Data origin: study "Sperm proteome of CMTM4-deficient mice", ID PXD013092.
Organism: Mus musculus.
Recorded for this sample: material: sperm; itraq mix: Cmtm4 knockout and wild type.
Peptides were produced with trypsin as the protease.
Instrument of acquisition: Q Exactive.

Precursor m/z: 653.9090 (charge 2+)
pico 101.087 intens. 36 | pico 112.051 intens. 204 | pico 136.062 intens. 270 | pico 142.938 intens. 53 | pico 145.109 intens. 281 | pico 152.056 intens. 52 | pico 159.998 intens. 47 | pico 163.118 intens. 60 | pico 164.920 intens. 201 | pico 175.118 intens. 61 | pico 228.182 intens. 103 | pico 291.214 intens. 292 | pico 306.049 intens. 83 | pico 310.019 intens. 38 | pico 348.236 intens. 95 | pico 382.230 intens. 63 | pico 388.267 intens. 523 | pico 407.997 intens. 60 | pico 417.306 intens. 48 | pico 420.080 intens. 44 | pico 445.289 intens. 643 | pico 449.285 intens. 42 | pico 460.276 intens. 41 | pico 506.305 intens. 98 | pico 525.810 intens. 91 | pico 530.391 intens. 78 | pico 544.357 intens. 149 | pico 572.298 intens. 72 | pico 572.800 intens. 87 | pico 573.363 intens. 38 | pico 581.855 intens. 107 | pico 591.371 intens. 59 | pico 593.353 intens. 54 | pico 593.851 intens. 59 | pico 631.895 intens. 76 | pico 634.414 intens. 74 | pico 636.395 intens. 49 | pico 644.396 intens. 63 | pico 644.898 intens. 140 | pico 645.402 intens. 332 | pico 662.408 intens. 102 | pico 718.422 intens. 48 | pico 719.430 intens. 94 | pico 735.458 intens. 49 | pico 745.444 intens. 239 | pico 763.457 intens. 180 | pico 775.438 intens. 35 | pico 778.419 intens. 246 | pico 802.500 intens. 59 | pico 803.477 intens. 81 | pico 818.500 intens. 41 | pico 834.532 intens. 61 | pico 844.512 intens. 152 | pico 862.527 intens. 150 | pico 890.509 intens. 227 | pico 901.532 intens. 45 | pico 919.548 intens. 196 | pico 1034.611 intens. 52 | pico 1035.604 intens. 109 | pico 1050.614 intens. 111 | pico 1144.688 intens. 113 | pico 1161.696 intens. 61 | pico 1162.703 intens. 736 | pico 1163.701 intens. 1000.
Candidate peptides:
1. [iTRAQ4plex]-K[iTRAQ4plex]SSATVGPK[iTRAQ4plex] (confidence 0.99)
Theoretical neutral mass: 1305.7982 Da | Matched intensity: 46% | Bond coverage: 8 of 8 | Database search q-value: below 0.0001 | Organism: Mus musculus | Neutral mass: 1305.803 Da | Residues the ladder does not order: none
Assignments:
  291.214 y1
  388.267 y2
  445.289 y3
  544.357 y4
  645.402 y5
  803.477 y7
  890.509 y8
  417.306 b1
  591.371 b3
  662.408 b4
  763.457 b5
  382.230 b5^2
  862.527 b6
  919.548 b7
  460.276 b7^2
  573.363 b3-18
  644.396 b4-18
  745.444 b5-18
  844.512 b6-18
  901.532 b7-18
  634.414 a4
  735.458 a5
  834.532 a6
  644.898 p-18^2
  145.109 tag ion